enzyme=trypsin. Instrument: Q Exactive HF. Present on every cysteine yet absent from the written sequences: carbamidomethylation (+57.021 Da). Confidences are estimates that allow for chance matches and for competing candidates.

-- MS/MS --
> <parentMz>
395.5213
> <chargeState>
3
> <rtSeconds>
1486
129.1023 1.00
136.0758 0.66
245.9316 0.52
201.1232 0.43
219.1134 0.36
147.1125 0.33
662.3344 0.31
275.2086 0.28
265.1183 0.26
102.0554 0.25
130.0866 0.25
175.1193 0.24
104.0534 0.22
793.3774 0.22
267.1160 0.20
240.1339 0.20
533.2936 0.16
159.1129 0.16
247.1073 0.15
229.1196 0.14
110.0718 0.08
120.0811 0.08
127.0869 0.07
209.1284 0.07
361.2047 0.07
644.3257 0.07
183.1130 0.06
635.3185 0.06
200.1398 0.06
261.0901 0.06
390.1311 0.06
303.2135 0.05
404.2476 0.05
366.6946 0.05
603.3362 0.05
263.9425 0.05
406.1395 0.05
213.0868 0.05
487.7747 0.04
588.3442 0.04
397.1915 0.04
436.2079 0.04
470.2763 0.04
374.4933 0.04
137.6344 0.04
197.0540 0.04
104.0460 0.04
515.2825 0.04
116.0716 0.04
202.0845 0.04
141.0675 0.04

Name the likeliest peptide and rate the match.
VEYMEEEKK
Certainty: 99%

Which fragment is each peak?
y1-H2O	129.1023
imm. Y	136.0758
a2	201.1232
y1	147.1125
y5	662.3344
y2	275.2086
imm. E	102.0554
y1-NH3	130.0866
imm. M	104.0534
y6	793.3774
y4	533.2936
b2	229.1196
y5-H2O	644.3257
internal-ME	261.0901
internal-MEE	390.1311
y3	404.2476
y6++	397.1915
y4-H2O	515.2825

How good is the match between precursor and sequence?
By calculation the m/z is 395.5216, which means an error of -0.9 ppm.

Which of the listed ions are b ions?
b2.

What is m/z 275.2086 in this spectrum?
Ion y2 is the peak at m/z 275.2086: the last 2 residues (KK), charge 1+.